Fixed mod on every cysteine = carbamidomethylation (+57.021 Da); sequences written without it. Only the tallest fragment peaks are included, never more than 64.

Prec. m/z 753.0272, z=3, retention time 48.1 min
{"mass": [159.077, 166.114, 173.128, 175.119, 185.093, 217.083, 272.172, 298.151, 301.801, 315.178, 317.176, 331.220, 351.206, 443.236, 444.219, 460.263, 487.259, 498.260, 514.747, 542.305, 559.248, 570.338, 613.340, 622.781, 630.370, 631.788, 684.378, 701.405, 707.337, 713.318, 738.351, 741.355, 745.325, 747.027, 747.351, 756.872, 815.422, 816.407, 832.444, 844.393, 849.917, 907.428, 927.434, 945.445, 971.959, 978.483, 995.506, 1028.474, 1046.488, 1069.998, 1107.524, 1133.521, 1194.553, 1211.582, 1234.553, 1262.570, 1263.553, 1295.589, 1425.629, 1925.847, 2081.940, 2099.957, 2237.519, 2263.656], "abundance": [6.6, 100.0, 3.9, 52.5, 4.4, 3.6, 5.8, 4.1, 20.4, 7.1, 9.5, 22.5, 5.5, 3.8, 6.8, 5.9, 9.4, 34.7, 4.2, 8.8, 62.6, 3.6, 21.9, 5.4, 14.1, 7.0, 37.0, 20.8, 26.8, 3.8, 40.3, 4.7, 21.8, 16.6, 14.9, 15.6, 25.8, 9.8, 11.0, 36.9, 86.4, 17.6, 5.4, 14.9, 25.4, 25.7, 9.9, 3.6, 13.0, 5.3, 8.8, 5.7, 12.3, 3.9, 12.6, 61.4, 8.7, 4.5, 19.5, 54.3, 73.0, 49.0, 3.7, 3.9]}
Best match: TGREDWVTTSEYMAAVERR
P(correct): 0.99
Modified residues: none | Monoisotopic mass: 2256.0593 Da | Share of listed intensity explained: 79% | Cleavages seen: 16 of 18 | Organism: Sordaria macrospora | Order not fixed by the main ion series: T1-G2, A15-V16
Annotation: 166.114: y2^2, 849.917: y14^2, 559.248: b5, 1262.570: b11, 1925.847: y16-NH3, 175.119: y1, 684.378: y6-NH3, 844.393: b7, 498.260: y8^2, 707.337: y12^2, 815.422: y7-NH3, 978.483: y8-NH3, 971.959: y16^2, 331.220: y2, 613.340: y5-NH3, 745.325: b6, 701.405: y6, 1425.629: b12, 907.428: y15^2, 747.027: prec-H2O^3, 756.872: y13^2, 945.445: b8, 747.351: prec-NH3^3, 630.370: y5, 1046.488: b9, 1194.553: y10-NH3, 832.444: y7, 995.506: y8, 542.305: y4-NH3, 1107.524: y9-NH3, 315.178: b3, 631.788: b11^2, 444.219: b4, 159.077: b2, 460.263: y3, 1133.521: b10, 351.206: y6^2, 927.434: b8-H2O, 622.781: b11-H2O^2, 1069.998: y18-NH3^2, 1295.589: y11-NH3, 514.747: b9-H2O^2, 298.151: b3-NH3, 1211.582: y10, 713.318: b12^2, 443.236: y3-NH3, 217.083: int. SE, 1028.474: b9-H2O

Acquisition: Material from Sordaria macrospora was analysed. Sample conditions: strain: R19027 (wild type); genotype: wild type; genome: PRJNA391581; material: mycelium; time: 7 days; medium: BMM liquid medium; method: trypsin digestion, pH 8. Cleaved with trypsin.